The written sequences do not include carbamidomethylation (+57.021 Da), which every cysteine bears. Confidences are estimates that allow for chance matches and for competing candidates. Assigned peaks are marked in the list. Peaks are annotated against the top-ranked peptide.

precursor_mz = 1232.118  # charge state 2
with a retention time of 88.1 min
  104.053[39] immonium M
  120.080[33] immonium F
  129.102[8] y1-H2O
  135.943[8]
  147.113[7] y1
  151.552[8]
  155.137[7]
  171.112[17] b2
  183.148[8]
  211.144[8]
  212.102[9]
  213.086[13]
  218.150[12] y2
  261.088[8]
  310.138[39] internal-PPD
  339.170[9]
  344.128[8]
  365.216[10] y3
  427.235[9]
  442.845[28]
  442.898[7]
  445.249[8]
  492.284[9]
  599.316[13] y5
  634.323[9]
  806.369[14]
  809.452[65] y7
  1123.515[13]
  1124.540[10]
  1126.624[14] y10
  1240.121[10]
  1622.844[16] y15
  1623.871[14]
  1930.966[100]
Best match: VAMETPPDPNLGDLGFPLFSFAK
How sure: 0.90
Modifications: none
Formula: C115H171N25O33S
Monoisotopic mass: 2462.2192 Da
Matched intensity: 46%
Protein match: Arginine--tRNA ligase (argS, A0AA87TEW0)
Protein positions: 32-54
Neutral mass: 2462.221 Da

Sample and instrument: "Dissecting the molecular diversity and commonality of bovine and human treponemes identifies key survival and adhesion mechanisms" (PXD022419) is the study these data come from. Sample details: material: cell pellet. The peptides result from digestion with trypsin. Mass spectrometer used: Q Exactive.